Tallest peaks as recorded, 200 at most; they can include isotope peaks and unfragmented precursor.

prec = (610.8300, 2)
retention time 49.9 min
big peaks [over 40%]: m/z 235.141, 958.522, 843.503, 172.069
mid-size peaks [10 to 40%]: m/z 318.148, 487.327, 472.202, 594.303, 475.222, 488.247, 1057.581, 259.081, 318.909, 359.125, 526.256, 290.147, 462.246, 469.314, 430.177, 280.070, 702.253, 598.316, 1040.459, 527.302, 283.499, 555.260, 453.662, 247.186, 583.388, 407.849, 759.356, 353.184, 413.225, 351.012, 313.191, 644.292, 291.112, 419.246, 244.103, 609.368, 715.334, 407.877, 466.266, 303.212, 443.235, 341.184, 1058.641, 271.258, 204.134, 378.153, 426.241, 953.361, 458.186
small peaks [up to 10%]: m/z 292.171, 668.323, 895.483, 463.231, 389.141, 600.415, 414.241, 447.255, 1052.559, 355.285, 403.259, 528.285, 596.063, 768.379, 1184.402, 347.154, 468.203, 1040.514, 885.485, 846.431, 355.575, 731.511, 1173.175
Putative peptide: YVDDQLQLVK (high)
Modifications: none
Formula: C55H89N13O18
Error: +0.5 ppm
Cleavages seen: 5 of 9
Observed mass: 1219.645 Da
Residues whose order the peaks leave open: D4-Q5, Q7-K10
Fragment assignments:
235.141	a2
469.314	y4-H2O
487.327	y4
583.388	y5-NH3
600.415	y5
843.503	y7
958.522	y8
1057.581	y9

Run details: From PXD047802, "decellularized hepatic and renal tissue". Sampled organism(s): Mus musculus. Decellularized scaffolds extracted with 4% CHAPS buffer, urea, on-filter (FASP) trypsin digestion, ZipTip C18 desalting; nanoHPLC 90 min 2–44% acetonitrile gradient on Impact II ESI-QTOF, label-free quantification. Protein digestion was performed with trypsin. The experiment used impact II as its mass spectrometer.